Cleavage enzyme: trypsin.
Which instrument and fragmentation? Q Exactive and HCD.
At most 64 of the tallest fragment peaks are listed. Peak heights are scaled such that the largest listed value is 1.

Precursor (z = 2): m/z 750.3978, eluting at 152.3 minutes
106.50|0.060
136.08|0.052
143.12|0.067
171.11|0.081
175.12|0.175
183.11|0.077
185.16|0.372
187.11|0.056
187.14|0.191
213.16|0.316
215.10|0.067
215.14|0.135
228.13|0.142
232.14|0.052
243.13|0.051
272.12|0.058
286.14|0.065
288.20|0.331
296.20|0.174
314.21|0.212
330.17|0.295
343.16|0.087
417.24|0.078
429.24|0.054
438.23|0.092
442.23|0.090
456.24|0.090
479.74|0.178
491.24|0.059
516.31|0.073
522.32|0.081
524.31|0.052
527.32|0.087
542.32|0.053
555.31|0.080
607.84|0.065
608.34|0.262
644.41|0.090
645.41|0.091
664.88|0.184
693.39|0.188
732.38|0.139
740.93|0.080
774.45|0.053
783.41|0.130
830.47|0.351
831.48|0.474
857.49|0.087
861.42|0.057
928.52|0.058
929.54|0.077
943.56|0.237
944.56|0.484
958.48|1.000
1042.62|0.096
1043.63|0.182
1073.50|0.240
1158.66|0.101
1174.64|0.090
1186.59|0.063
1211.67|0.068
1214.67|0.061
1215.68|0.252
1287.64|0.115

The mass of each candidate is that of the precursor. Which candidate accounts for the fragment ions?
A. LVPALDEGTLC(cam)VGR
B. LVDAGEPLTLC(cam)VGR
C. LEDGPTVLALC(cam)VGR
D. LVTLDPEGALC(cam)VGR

Choice D (LVTLDPEGALC(cam)VGR). Matched b and y ion counts: 5 for A, 6 for B, 4 for C and 13 for D.

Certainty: confident, 99%
Assigned peaks:
- y1, 175.12
- a2, 185.16
- b2, 213.16
- y2, 232.14
- b3-H2O, 296.20
- b3, 314.21
- internal TLD, 330.17
- internal VTLD, 429.24
- y9++, 479.74
- y4, 491.24
- b5-H2O, 524.31
- b5, 542.32
- y7, 732.38
- y8, 861.42
- y9, 958.48
- y10, 1073.50
- y11, 1186.59
- y12, 1287.64